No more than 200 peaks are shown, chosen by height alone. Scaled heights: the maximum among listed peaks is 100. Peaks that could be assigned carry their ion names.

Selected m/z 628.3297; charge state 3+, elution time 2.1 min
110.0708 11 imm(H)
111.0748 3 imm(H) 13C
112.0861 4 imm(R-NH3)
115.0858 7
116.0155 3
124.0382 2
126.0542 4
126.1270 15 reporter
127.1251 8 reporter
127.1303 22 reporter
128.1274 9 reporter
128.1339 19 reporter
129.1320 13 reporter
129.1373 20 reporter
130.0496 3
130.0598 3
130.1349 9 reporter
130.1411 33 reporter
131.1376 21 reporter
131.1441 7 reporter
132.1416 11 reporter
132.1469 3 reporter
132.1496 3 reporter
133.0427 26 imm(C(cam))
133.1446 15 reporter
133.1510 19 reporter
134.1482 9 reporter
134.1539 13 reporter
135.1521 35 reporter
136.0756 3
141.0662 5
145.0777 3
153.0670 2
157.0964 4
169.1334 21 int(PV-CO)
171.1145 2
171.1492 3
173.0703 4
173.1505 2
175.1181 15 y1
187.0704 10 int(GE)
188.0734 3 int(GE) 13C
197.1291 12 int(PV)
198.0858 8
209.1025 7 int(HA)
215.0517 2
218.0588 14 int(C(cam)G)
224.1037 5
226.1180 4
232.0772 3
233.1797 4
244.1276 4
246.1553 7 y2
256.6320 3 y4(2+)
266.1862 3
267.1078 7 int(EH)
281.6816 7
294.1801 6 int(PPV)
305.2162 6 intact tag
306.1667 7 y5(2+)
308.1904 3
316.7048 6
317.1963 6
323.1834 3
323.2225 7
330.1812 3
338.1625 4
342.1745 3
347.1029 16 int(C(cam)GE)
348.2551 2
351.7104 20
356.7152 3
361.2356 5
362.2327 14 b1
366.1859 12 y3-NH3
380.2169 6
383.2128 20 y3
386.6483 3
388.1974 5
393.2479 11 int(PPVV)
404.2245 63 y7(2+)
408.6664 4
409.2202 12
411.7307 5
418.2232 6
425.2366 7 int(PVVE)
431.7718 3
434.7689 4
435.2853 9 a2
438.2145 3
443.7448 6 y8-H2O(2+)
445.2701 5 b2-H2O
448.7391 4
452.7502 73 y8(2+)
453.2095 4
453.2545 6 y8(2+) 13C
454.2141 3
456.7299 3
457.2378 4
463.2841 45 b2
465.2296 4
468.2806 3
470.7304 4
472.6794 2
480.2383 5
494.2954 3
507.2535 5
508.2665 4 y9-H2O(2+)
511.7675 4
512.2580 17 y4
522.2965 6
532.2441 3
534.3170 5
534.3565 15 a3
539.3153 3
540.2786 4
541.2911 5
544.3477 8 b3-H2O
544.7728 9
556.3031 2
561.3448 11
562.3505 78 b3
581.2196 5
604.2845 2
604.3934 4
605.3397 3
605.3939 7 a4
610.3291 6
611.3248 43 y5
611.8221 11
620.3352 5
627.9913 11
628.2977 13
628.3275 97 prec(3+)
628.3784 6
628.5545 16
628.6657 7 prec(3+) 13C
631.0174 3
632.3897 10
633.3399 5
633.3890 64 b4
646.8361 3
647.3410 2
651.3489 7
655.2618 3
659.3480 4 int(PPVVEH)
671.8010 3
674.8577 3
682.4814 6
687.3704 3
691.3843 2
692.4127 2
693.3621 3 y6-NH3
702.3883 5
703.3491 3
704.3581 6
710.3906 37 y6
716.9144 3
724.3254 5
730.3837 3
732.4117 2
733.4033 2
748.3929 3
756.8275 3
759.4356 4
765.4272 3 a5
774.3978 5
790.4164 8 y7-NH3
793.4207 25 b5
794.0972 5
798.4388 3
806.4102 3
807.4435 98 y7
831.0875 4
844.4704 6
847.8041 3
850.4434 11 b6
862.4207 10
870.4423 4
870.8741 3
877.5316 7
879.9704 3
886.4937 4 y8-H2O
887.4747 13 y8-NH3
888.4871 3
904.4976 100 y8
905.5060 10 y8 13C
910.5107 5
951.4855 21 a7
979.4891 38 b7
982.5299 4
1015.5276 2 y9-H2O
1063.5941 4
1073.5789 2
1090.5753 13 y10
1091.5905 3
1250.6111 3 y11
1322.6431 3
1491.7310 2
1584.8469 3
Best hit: (tmtpro)-GTVAC(cam)GEPPVVEHAR [99%]
Modifications: a TMTpro tag on the N-terminus and carbamidomethylation on C5
Theoretical neutral mass: 1881.9692 Da
Explained intensity: 72%
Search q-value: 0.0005
Protein: Aggrecan core protein (ACAN, P16112)
Residues: 2443-2457
Precursor neutral mass: 1881.967 Da

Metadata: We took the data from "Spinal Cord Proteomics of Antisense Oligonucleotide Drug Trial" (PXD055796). The sample analysed here came from Homo sapiens. Conditions of this sample: run type: fraction series; material: spinal cord tissue; extract: high-pH reversed-phase peptide fraction; fraction: 49. Proteins were cut into peptides with trypsin. Instrument = Orbitrap Astral; fragmentation = HCD.